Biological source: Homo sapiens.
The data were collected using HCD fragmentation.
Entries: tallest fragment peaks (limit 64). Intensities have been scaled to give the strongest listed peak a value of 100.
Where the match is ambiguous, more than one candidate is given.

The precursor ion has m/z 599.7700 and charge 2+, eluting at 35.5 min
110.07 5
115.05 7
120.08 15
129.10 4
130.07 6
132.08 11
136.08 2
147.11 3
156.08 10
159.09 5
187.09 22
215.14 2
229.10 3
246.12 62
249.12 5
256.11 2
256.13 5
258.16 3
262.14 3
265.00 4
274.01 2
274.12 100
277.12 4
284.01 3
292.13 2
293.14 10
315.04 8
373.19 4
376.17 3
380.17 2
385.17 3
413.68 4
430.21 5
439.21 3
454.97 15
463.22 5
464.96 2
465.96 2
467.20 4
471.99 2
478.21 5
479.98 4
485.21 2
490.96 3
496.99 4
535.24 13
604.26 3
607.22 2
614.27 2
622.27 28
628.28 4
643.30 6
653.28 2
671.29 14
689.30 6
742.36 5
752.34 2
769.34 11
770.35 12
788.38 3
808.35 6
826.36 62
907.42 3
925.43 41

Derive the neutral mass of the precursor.
With 1.00728 as the proton mass, (m/z − 1.00728) × 2 = 1197.525 Da.

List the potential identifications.
SWVGFSGGQHH (probable, 90%)

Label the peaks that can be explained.
110.07 (Imm-H) | 115.05 (GG internal) | 120.08 (Imm-F) | 156.08 (y1+) | 159.09 (Imm-W) | 246.12 (a2+) | 256.11 (b2-H2O+) | 274.12 (b2+) | 292.13 (GFS internal) | 293.14 (y2+) | 373.19 (b3+) | 376.17 (y7-H2O++) | 380.17 (GGQH internal) | 385.17 (y7++) | 413.68 (y8++) | 430.21 (b4+) | 463.22 (y9++) | 478.21 (y4+) | 535.24 (y5+) | 604.26 (y6-H2O+) | 622.27 (y6+) | 769.34 (y7+) | 808.35 (y8-H2O+) | 826.36 (y8+) | 907.42 (y9-H2O+) | 925.43 (y9+)

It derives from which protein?
Regulator of chromosome condensation (RCC1, P18754), residues 295 to 305.

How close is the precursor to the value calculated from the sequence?
The calculated value is m/z 599.7731, and the resulting error is -5.1 ppm.

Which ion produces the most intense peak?
That peak, m/z 274.12, is b2+: the first 2 residues (SW), charge 1+.